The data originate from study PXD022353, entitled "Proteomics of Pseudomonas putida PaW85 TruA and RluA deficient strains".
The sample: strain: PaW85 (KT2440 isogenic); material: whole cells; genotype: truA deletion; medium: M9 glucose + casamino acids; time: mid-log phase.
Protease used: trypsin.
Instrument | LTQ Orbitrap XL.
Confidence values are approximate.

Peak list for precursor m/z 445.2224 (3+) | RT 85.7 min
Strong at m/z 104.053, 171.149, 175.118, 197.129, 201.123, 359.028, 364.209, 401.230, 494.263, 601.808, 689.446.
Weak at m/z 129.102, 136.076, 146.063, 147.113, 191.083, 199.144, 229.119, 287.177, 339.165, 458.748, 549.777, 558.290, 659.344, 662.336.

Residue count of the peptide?
Residue count: 11.

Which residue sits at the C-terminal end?
Arginine [R].

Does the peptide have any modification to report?
The answer is no.

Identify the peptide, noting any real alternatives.
MSQADIDELRR (firm)

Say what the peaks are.
imm(M) = 104.053 | y1 = 175.118 | a2 = 191.083 | int DI-CO = 201.123 | int DI = 229.119 | y4 2+ = 287.177 | y6 2+ = 401.230 | y7 2+ = 458.748 | y8 2+ = 494.263 | y9-NH3 2+ = 549.777 | y9 2+ = 558.290 | y10 2+ = 601.808

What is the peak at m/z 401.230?
The peak at m/z 401.230 comes from y6 2+, that is, the last 6 residues (IDELRR), charge 2+.

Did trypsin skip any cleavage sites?
The number of missed sites is 1: after R10.

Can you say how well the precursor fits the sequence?
The calculated value is m/z 445.2225, and the resulting error is -0.2 ppm.

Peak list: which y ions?
y1, y4, y6, y7, y8, y9 and y10.